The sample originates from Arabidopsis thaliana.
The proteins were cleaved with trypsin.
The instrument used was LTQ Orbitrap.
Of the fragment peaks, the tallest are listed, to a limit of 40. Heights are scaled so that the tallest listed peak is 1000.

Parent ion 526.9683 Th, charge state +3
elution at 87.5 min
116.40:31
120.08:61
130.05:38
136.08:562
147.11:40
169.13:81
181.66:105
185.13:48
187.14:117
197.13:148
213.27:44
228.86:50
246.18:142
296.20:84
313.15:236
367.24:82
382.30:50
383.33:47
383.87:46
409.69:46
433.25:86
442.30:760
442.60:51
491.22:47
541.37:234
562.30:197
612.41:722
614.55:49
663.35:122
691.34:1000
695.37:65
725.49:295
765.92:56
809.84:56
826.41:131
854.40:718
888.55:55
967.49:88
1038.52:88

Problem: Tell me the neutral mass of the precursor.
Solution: In daltons, 1577.883, from (m/z − 1.00728) × 3.

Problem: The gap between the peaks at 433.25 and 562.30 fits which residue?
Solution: Between the peaks lies a gap of 129.05, matching glutamate (E), for which the residue mass is 129.04.

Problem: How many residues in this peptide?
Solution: A total of 13 residues.

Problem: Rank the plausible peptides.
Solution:
1. RIYEEYLAVPVVK: 99%

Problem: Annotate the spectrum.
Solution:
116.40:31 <n/a>
120.08:61 <n/a>
130.05:38 <n/a>
136.08:562 <Y immonium>
147.11:40 <y1>
169.13:81 <int VP-CO>
181.66:105 <n/a>
185.13:48 <int LA>
187.14:117 <n/a>
197.13:148 <int VP>
213.27:44 <n/a>
228.86:50 <n/a>
246.18:142 <y2>
296.20:84 <int VPV>
313.15:236 <n/a>
367.24:82 <int AVPV>
382.30:50 <n/a>
383.33:47 <n/a>
383.87:46 <n/a>
409.69:46 <n/a>
433.25:86 <b3>
442.30:760 <y4>
442.60:51 <n/a>
491.22:47 <n/a>
541.37:234 <y5>
562.30:197 <b4>
612.41:722 <y6>
614.55:49 <n/a>
663.35:122 <a5>
691.34:1000 <b5>
695.37:65 <n/a>
725.49:295 <y7>
765.92:56 <n/a>
809.84:56 <n/a>
826.41:131 <a6>
854.40:718 <b6>
888.55:55 <y8>
967.49:88 <b7>
1038.52:88 <b8>